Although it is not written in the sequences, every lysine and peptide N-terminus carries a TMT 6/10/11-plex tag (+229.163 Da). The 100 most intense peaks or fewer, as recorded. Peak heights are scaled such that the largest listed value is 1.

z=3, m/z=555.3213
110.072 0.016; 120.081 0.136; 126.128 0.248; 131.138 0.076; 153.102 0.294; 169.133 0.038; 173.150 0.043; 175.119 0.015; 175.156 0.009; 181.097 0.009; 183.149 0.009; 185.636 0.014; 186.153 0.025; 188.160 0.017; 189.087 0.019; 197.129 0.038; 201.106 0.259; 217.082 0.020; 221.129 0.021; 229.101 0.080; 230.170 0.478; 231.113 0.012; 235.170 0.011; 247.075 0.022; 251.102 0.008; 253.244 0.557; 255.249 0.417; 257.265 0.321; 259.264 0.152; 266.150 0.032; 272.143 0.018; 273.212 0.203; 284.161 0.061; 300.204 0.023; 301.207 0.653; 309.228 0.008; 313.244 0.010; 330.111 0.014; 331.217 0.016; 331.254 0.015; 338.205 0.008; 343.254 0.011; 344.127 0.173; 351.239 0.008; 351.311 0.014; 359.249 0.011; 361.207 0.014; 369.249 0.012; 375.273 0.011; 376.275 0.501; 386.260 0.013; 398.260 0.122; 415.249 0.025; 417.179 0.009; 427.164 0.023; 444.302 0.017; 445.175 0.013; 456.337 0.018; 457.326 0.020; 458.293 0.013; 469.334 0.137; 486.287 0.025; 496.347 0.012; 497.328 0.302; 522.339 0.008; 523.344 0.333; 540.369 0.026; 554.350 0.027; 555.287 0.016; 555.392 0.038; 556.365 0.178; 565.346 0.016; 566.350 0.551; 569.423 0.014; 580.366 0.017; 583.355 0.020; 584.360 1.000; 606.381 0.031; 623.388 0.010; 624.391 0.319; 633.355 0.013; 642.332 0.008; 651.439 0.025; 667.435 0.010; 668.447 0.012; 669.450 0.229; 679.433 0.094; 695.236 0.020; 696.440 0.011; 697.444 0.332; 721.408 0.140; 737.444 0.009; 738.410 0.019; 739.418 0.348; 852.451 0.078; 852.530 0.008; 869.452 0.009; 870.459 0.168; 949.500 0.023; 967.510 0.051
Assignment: APVSLPMDTFK - 99%
Mods: only the fixed ones
Formula: C71[13C]8H128N14[15N]2O20S
Error: +0.0 ppm
Share of listed intensity explained: 74%
Bonds covered: 10 of 10
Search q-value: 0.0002
Organism: Pisum sativum
Residues the ladder does not order: none
What each peak is: 120.081 -> F immonium, 126.128 -> reporter, 131.138 -> reporter, 169.133 -> int(PV-CO), 189.087 -> int(DT-CO), 197.129 -> int(PV), 201.106 -> int(PM-CO), 217.082 -> int(DT), 229.101 -> int(PM), 230.170 -> cleaved tag, 247.075 -> int(MD), 266.150 -> int(PVS-H2O), 273.212 -> a1, 284.161 -> int(PVS), 301.207 -> b1, 344.127 -> int(PMD), 359.249 -> y1-NH3, 361.207 -> y4-H2O++, 376.275 -> y1, 398.260 -> b2, 445.175 -> int(PMDT), 469.334 -> a3, 497.328 -> b3, 523.344 -> y2, 556.365 -> a4, 566.350 -> b4-H2O, 584.360 -> b4, 606.381 -> y3-H2O, 624.391 -> y3, 669.450 -> a5, 679.433 -> b5-H2O, 697.444 -> b5, 721.408 -> y4-H2O, 739.418 -> y4, 852.451 -> y5-H2O, 870.459 -> y5, 949.500 -> y6-H2O, 967.510 -> y6

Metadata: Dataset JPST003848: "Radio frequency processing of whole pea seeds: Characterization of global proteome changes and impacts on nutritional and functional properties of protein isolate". Organism: Lathyrus oleraceus subsp. oleraceus. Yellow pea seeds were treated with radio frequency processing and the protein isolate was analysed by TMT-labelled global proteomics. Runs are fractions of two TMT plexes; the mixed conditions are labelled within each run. Experimental condition: material: seed protein isolate. The protease used was trypsin. Which instrument? Q Exactive.